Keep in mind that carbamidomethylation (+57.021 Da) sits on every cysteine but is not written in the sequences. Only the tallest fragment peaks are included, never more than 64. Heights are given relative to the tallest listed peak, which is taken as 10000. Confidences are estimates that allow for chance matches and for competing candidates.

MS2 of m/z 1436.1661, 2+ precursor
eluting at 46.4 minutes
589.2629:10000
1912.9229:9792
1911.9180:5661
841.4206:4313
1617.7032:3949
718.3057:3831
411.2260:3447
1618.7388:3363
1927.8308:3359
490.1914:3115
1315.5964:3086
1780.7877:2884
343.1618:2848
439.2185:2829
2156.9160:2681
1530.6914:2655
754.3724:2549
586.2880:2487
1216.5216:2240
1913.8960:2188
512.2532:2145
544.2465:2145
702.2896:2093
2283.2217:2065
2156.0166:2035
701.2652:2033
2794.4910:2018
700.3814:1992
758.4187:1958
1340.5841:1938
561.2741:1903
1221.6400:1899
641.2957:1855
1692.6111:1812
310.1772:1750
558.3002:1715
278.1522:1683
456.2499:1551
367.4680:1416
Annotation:
278.1522	y2
343.1618	b3
439.2185	b4-NH3
456.2499	b4
512.2532	y4
586.2880	b5-NH3
641.2957	y5
754.3724	y6
841.4206	y7
1216.5216	y10
1315.5964	y11
1530.6914	y13
1617.7032	y14
1780.7877	y15
1927.8308	y16
Proposed peptide: QVDLFLNNFYSSQVEDMSLESFMK (prob. 0.99)
Chemical formula: C128H191N29O42S2 | Precursor error: +1.2 ppm | Explained intensity: 36% | Bonds covered: 13 of 23 | Neutral mass: 2870.318 Da

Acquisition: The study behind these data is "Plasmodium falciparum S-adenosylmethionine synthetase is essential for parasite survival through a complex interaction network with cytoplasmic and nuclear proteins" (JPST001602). Biotin labelling (50 µM); streptavidin bead enrichment; SP3 tryptic digestion; nanoLC on HSS-T3 C18 with a 40-min gradient; Orbitrap Exploris 480 positive-mode DDA Top10; label-free quantification in MaxQuant; three technical replicates. Conditions of this sample: organism: Plasmodium falciparum; strain: NF54; extract: streptavidin pull-down of biotinylated proteins; method: nanoLC-MS/MS Orbitrap Exploris 480 DDA positive mode. Cleaved with trypsin. The spectra were recorded with HCD fragmentation.